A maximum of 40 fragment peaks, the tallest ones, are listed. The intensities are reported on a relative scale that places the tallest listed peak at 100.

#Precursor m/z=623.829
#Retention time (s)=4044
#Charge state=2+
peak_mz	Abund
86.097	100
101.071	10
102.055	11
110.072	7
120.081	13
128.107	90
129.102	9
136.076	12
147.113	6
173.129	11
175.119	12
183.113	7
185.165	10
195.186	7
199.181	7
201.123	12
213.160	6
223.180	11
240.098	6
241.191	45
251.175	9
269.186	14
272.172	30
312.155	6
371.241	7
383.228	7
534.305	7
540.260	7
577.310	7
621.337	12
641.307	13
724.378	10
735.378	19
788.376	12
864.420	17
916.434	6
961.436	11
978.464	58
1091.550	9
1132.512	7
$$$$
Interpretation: [+42.0106]-LLNENSYVPR (more likely than not, 75%)
Observed mass: 1245.643 Da
Peak assignments: 175.12 -> y1 | 272.17 -> y2 | 371.24 -> y3 | 534.31 -> y4 | 621.34 -> y5 | 735.38 -> y6 | 864.42 -> y7 | 978.46 -> y8 | 1091.55 -> y9 | 269.19 -> b2 | 383.23 -> b3 | 961.44 -> y8-NH3 | 251.18 -> b2-H2O | 128.11 -> a1 | 241.19 -> a2 | 86.10 -> imm(L/I) | 102.06 -> imm(E) | 136.08 -> imm(Y)

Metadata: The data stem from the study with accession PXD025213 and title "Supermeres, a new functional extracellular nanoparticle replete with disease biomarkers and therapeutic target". Material from Homo sapiens was analysed. The digesting enzyme was trypsin. Setup: Q Exactive Plus, HCD.